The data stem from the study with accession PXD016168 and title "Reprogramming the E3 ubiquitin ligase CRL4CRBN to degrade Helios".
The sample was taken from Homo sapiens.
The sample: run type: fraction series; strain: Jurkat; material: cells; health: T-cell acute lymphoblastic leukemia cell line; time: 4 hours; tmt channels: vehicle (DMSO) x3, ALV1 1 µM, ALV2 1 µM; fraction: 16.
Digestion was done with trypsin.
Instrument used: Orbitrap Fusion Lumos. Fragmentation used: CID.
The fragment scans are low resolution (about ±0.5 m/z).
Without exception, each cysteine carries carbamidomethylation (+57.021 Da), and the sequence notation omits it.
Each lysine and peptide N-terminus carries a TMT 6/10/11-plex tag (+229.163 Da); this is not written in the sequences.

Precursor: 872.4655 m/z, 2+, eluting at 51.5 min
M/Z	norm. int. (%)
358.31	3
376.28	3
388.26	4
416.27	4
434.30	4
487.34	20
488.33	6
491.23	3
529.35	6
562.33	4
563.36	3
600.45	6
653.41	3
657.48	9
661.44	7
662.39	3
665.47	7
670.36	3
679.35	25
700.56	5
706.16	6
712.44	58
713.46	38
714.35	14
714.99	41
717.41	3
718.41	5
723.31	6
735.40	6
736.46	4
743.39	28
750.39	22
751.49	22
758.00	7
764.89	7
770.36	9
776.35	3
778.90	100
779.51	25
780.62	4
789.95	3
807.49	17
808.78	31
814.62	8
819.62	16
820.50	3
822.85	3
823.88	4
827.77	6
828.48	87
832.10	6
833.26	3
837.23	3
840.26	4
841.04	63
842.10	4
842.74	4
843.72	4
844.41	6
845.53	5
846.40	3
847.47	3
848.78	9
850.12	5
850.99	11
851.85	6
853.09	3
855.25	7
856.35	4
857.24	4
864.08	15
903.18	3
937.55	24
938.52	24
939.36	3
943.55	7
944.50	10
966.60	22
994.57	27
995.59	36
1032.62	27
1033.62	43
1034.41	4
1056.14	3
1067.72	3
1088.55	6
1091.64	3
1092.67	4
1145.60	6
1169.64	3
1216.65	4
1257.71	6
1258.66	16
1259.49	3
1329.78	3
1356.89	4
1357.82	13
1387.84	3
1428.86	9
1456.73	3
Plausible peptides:
  QEPQPQGPPPAAGAVA, probability 80%
Measured neutral mass: 1742.916 Da
Peak annotations: 388.26 is y5, 653.41 is y8, 750.39 is y9, 807.49 is y10, 1032.62 is y12, 358.31 is b1, 487.34 is b2, 712.44 is b4, 937.55 is b6, 994.57 is b7, 1091.64 is b8, 1356.89 is b11, 966.60 is a7, 488.33 is b2 iso1